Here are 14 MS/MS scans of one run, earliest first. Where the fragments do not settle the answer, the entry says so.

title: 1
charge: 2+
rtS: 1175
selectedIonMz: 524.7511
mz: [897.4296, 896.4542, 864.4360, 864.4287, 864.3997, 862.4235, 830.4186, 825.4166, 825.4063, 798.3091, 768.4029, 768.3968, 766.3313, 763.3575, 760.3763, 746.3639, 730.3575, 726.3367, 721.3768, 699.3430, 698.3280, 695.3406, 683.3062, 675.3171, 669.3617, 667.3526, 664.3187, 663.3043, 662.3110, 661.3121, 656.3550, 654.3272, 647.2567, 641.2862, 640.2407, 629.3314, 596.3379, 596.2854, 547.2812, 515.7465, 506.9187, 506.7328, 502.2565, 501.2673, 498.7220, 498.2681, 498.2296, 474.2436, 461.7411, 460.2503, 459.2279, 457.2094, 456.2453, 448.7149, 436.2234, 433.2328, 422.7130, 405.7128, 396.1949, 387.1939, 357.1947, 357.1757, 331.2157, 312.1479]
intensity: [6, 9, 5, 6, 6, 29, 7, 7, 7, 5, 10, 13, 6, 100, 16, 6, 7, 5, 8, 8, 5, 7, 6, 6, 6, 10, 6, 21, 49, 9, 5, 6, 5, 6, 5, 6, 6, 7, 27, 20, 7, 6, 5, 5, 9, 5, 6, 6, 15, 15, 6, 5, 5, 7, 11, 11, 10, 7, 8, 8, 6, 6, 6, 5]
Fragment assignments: y8-H2O++ at 422.7130 | y4 at 460.2503 | p-H2O++ at 515.7465 | y5 at 547.2812 | y6 at 662.3110 | y7 at 763.3575 | y8 at 862.4235
Proposed sequence: GEVTDSEGVR (near certain, 99%)

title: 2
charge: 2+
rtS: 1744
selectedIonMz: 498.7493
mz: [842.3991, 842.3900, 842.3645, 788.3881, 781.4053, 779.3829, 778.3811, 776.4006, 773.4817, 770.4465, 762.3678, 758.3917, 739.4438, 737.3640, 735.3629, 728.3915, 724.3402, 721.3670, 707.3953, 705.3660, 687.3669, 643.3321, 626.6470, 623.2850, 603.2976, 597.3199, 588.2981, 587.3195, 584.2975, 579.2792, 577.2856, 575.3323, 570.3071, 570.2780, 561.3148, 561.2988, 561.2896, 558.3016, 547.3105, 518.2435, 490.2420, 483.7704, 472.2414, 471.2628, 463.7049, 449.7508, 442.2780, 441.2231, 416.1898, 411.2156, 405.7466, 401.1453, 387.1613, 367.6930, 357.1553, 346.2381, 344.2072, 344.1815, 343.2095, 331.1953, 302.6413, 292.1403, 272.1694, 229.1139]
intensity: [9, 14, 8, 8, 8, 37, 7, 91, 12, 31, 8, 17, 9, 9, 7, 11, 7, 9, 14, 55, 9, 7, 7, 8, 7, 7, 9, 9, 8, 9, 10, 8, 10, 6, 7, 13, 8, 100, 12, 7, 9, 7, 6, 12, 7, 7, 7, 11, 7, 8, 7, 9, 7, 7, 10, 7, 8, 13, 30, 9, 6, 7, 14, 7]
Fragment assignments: y3 at 343.2095 | y6-H2O++ at 344.1815 | y4 at 471.2628 | p-NH3++ at 490.2420 | y5 at 558.3016 | y6-H2O at 687.3669 | y6 at 705.3660 | y7-H2O at 758.3917 | y7 at 776.4006
Proposed sequence: GYAFSQPAR (near certain, 99%)

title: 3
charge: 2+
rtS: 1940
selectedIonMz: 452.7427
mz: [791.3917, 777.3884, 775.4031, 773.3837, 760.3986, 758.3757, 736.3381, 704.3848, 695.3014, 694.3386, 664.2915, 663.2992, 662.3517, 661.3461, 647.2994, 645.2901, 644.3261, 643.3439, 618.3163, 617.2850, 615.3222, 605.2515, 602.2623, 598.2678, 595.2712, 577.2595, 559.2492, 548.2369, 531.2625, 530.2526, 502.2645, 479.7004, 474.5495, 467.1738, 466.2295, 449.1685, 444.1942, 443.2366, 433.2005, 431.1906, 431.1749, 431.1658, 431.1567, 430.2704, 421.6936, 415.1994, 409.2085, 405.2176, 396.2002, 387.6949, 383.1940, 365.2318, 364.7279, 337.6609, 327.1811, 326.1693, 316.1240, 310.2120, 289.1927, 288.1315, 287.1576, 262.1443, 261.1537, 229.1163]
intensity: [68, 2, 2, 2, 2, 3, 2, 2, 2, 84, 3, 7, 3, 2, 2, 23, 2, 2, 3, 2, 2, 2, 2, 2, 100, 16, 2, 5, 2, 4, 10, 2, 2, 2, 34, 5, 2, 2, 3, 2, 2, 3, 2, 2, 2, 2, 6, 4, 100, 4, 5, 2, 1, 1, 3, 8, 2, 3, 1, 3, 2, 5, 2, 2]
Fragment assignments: int VE at 229.1163 | b3 at 310.2120 | int PVE at 326.1693 | int PVEG at 383.1940 | y7++ at 396.2002 | y3 at 409.2085 | int EGFD at 449.1685 | y4 at 466.2295 | y5-H2O at 577.2595 | y5 at 595.2712 | b6 at 643.3439 | int PVEGFD at 645.2901 | y6 at 694.3386 | b7 at 758.3757 | y7-H2O at 773.3837 | y7 at 791.3917
Proposed sequence: IPVEGFDK (near certain, 99%)

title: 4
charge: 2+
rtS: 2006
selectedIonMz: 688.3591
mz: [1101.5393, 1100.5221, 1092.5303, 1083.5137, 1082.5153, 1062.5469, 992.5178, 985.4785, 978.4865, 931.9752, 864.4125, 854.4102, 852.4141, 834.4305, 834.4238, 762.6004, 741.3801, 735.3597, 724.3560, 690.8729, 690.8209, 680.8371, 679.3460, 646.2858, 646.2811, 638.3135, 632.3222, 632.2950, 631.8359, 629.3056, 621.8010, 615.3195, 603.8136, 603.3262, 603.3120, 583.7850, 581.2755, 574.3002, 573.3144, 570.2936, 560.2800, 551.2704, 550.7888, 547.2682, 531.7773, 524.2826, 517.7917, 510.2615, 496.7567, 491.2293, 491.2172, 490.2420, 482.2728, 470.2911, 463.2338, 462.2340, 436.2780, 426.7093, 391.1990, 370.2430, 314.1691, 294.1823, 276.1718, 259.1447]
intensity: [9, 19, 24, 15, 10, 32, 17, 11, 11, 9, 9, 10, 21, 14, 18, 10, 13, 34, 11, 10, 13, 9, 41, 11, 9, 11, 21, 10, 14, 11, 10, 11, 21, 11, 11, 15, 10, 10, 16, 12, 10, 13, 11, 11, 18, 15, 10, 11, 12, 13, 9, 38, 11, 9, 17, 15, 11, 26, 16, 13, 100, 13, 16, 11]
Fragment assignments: y4 at 462.2340 | b7-H2O at 524.2826 | y13++ at 603.3120 | y7 at 735.3597 | y8 at 834.4305 | y10 at 978.4865 | y12 at 1092.5303
Proposed sequence: IGLGGGSVSSVETGR (very likely, 90%)

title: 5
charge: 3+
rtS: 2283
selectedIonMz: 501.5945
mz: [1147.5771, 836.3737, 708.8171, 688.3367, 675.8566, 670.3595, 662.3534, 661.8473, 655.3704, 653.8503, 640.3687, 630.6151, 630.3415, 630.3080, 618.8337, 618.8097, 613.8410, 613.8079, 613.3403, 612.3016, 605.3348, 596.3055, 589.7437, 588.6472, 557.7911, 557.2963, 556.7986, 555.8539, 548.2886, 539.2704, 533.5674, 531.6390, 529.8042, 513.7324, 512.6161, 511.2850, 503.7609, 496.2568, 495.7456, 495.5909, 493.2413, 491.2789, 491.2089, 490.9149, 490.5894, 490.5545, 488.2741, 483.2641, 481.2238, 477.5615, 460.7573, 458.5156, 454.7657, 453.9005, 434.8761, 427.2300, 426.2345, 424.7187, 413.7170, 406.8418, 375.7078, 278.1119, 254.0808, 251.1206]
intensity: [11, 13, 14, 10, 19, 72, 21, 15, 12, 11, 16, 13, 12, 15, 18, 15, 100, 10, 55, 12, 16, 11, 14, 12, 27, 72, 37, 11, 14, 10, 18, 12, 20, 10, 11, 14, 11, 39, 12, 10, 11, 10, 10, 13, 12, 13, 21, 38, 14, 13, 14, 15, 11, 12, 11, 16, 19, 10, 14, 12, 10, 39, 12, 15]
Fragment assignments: b2 at 278.1119 | y8++ at 426.2345 | y9++ at 483.2641 | p-H2O+++ at 495.5909 | int PIVSN at 511.2850 | y10-NH3++ at 548.2886 | y10++ at 556.7986 | y11++ at 613.3403 | y6-NH3 at 640.3687 | y12-NH3++ at 661.8473 | y12-NH3++ M+1 at 662.3534 | y12++ at 670.3595
Proposed sequence: YNIFNHGPIVSNK (very likely, 90%)

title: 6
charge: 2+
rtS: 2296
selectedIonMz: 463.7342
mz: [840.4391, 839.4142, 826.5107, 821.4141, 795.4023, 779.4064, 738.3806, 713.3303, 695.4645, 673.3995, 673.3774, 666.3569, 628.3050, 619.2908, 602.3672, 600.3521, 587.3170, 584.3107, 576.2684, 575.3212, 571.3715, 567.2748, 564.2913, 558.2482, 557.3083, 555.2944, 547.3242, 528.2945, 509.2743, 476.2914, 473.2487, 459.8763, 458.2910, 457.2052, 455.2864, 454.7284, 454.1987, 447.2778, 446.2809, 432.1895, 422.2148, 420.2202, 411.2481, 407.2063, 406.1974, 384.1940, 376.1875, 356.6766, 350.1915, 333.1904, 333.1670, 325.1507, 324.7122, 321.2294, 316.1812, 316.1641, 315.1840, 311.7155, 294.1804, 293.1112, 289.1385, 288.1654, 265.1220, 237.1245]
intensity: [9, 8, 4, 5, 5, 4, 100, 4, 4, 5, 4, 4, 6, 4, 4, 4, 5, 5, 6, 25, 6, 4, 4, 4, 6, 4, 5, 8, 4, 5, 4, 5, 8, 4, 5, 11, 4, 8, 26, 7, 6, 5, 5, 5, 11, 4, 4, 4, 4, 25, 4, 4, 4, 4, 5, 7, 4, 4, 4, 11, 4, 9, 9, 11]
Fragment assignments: y4++ at 288.1654 | y2-H2O at 315.1840 | y2-NH3 at 316.1641 | y2 at 333.1904 | int YEL at 406.1974 | y6++ at 420.2202 | y3 at 446.2809 | p-H2O++ at 454.7284 | y4-H2O at 557.3083 | y4 at 575.3212 | b5-H2O at 576.2684 | y5 at 738.3806 | y6-H2O at 821.4141 | y6 at 839.4142
Proposed sequence: STYELWK (near certain, 98%)

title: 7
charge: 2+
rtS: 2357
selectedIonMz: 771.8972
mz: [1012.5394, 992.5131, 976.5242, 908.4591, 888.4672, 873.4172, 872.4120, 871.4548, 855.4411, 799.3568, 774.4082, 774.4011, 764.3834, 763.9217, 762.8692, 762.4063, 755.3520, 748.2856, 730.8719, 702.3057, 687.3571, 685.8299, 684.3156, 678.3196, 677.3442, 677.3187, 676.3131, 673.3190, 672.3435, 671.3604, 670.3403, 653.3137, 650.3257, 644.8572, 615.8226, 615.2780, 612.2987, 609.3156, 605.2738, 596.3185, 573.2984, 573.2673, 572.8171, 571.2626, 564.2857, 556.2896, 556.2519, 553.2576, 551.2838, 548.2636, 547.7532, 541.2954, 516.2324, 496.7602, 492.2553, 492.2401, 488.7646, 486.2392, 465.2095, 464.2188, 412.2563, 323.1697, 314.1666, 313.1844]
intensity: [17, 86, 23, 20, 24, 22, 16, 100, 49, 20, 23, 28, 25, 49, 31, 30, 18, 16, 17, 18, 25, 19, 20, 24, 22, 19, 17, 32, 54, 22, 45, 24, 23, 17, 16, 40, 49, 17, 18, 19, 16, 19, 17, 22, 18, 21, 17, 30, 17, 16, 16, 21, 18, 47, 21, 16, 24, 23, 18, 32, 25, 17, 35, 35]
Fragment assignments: b4 at 313.1844 | b5 at 412.2563 | b6 at 541.2954 | y6-NH3 at 571.2626 | y7-NH3 at 670.3403 | b7 at 672.3435 | y7 at 687.3571 | y8 at 774.4011 | y9 at 871.4548
Proposed sequence: VGVGVEMPSVDGTPAK (very likely, 90%)

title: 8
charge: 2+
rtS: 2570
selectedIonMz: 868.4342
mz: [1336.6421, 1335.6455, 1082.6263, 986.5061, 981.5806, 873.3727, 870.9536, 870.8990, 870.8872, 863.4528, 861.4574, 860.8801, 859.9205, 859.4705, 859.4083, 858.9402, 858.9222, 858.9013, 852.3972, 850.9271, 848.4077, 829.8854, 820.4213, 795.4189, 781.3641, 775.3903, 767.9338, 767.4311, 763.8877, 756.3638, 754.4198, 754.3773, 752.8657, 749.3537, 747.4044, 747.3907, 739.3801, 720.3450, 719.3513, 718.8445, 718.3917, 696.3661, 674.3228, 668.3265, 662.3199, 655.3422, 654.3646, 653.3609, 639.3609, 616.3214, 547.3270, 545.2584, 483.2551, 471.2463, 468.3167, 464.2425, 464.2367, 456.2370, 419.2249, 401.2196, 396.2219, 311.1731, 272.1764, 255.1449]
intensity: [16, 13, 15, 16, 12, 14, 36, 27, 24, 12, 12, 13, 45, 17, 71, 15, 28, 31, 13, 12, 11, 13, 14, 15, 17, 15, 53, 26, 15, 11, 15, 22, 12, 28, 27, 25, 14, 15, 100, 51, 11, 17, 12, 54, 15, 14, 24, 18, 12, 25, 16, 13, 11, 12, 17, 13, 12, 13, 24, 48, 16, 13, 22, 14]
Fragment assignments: a2 at 272.1764 | b3 at 401.2196 | y12++ at 668.3265 | y13++ at 718.8445 | y14++ at 775.3903 | p-NH3++ at 859.9205 | y12 at 1335.6455 | y12 M+1 at 1336.6421
Proposed sequence: WLTPAYDAETQAEIK (toss-up, 60%)

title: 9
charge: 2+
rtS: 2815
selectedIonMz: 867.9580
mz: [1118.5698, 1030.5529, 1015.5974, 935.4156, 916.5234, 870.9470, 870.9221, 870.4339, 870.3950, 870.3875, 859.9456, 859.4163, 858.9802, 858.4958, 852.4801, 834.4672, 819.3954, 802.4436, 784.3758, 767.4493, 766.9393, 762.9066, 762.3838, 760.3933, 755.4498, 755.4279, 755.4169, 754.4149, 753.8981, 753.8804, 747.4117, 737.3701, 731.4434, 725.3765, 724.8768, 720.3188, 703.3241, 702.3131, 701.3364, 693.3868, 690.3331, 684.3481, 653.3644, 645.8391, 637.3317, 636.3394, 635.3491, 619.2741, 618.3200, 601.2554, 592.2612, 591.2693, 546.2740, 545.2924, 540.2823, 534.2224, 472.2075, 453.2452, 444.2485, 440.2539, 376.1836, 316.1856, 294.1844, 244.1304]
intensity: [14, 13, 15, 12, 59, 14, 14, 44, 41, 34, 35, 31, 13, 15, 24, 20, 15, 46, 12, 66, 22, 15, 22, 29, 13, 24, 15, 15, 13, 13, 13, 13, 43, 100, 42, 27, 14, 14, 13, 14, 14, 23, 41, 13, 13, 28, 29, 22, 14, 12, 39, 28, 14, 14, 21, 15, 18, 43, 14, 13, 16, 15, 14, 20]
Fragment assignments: y2 at 294.1844 | b5 at 592.2612 | y12++ at 693.3868 | b6-H2O at 702.3131 | b6 at 720.3188 | y6 at 731.4434 | b7 at 819.3954 | y8 at 916.5234 | y9 at 1015.5974
Proposed sequence: EGYELQVGQPQVIFK (very likely, 90%)

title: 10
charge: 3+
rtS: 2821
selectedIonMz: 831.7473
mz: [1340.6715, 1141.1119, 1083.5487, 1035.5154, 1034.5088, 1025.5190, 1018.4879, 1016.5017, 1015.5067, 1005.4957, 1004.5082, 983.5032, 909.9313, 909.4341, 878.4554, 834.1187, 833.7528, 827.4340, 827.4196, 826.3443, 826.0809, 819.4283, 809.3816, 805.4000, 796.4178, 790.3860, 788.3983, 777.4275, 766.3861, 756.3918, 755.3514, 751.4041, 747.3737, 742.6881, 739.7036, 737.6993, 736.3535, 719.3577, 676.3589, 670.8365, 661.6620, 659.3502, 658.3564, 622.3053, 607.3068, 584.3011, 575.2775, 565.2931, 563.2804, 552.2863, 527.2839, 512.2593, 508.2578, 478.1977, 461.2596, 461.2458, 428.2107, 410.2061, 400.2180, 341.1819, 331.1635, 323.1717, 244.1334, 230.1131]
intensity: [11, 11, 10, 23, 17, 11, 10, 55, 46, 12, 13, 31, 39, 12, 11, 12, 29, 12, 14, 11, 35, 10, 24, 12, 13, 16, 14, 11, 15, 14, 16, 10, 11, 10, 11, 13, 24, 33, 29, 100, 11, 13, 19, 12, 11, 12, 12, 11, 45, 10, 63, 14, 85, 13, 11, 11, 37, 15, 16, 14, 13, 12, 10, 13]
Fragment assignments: b4 at 400.2180 | y9++ at 508.2578 | b5 at 563.2804 | y11++ at 622.3053 | b6-H2O at 658.3564 | b6-NH3 at 659.3502 | y12++ at 670.8365 | b6 at 676.3589 | y6 at 719.3577 | y13++ at 736.3535 | b7 at 777.4275 | y7 at 790.3860 | p-NH3+++ at 826.0809 | b8 at 878.4554 | y17++ at 909.4341 | b10-H2O at 1004.5082 | b10-NH3 at 1005.4957 | y9 at 1015.5067 | y9 M+1 at 1016.5017 | y12 at 1340.6715
Proposed sequence: NTIAYITTGSMPDLPQAEEQVSK (near certain, 99%)

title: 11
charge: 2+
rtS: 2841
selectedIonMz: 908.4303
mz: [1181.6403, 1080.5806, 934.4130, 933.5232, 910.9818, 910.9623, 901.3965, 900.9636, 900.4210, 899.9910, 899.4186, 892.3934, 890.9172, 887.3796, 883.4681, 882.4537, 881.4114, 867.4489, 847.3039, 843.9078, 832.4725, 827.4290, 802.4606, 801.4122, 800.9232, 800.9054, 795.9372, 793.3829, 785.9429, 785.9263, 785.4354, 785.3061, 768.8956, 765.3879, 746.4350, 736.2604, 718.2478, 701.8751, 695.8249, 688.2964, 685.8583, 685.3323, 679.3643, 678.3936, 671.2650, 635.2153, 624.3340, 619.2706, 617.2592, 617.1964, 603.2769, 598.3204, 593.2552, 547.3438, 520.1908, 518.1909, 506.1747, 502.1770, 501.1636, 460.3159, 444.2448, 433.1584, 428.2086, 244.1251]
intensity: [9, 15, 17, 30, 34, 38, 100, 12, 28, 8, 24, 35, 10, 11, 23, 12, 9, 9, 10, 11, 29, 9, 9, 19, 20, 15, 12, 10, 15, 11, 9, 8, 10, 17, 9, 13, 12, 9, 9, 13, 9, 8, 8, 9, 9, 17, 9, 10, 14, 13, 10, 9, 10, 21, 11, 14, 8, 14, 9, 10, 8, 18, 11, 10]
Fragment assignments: b4 at 433.1584 | y4 at 460.3159 | b5-H2O at 502.1770 | b5 at 520.1908 | y5 at 547.3438 | b6-H2O at 617.1964 | b6 at 635.2153 | b7-H2O at 718.2478 | b7 at 736.2604 | y15++ at 793.3829 | y8 at 832.4725 | y16++ at 843.9078 | p-H2O++ at 899.4186 | y9 at 933.5232 | y10 at 1080.5806 | y11 at 1181.6403
Proposed sequence: ETDSSDTFTGDLSTLVK (near certain, 99%)

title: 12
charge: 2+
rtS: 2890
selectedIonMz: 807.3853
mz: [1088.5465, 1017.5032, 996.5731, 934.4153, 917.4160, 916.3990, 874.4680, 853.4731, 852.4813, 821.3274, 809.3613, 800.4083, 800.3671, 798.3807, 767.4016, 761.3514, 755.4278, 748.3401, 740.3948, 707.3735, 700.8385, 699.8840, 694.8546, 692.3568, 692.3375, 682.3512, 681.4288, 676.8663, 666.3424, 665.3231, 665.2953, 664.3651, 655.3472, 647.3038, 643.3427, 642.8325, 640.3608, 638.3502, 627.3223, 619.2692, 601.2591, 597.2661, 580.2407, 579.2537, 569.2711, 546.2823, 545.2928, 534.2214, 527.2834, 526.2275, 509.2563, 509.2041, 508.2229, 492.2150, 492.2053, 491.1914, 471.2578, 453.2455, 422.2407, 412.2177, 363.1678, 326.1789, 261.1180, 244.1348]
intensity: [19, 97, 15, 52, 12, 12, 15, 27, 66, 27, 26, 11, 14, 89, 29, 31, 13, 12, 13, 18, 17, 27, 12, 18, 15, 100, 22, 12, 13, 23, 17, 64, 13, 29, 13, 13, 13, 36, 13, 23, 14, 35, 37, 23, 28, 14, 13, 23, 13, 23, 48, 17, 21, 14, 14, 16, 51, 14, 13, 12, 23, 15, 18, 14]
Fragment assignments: b3 at 363.1678 | y4 at 492.2150 | b4-H2O at 508.2229 | b4-NH3 at 509.2041 | y9++ at 509.2563 | b4 at 526.2275 | a5 at 569.2711 | b5-H2O at 579.2537 | b5-NH3 at 580.2407 | b5 at 597.2661 | y6 at 692.3375 | p-H2O++ at 798.3807 | y9 at 1017.5032 | y10 at 1088.5465
Proposed sequence: QFSYAPLDTVMEGR (very likely, 90%)

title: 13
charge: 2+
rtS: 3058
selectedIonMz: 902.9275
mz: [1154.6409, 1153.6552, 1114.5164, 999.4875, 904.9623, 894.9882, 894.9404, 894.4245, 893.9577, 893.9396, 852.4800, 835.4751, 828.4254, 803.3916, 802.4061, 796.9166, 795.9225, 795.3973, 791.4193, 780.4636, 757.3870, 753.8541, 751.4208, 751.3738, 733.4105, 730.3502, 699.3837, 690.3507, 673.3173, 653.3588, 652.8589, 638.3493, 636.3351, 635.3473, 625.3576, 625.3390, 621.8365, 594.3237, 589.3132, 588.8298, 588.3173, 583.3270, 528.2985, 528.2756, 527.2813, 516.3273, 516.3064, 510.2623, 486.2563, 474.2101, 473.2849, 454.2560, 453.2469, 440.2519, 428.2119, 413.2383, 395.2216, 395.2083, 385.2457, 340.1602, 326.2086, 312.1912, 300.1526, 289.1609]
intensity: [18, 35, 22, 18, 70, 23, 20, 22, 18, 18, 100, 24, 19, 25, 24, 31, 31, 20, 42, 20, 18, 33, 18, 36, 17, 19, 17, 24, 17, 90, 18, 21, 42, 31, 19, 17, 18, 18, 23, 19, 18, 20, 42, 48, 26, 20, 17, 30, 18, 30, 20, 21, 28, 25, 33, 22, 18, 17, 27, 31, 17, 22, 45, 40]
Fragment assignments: y3 at 289.1609 | b3 at 300.1526 | a4 at 385.2457 | b4-H2O at 395.2216 | b4 at 413.2383 | y5 at 473.2849 | b5-H2O at 510.2623 | b5 at 528.2756 | y6 at 588.3173 | b6-H2O at 673.3173 | y7 at 751.3738 | p-NH3++ at 894.4245 | y9 at 999.4875 | y10 at 1114.5164
Proposed sequence: EAVIDYDTFYDAIGGR (near certain, 99%)

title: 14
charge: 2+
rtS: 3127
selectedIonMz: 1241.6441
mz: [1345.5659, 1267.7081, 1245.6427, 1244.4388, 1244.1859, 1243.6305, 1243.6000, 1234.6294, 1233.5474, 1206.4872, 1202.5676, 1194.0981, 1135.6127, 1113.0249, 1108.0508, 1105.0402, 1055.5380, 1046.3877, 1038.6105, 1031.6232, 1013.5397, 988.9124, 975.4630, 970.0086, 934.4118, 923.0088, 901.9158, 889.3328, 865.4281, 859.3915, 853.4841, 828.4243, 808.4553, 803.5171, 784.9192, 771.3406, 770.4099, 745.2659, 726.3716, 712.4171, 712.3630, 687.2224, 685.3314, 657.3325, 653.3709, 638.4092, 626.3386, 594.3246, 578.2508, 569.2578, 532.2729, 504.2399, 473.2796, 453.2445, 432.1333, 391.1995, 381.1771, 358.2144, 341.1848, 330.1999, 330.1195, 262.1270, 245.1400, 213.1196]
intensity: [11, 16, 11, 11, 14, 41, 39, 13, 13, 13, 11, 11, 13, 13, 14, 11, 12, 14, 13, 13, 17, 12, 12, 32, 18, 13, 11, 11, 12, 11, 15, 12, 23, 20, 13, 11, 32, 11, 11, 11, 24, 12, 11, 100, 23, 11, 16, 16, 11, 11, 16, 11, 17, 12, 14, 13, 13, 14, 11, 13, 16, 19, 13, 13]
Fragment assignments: y6 at 657.3325 | y7 at 770.4099 | y12 at 1267.7081
Proposed sequence: NMIVTDEVIEAPTSLVIPEAANR (toss-up, 60%)

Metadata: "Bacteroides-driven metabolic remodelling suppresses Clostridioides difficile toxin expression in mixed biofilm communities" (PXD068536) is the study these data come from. Sample from Phocaeicola dorei CL02T00C15. The study asks how Bacteroides species change Clostridioides difficile toxin expression in mixed biofilms. Proteomics compares Phocaeicola (Bacteroides) dorei biofilms grown alone with biofilms co-cultured with C. difficile, three biological replicates each. Digestion of the proteins employed trypsin. The data come from timsTOF Pro.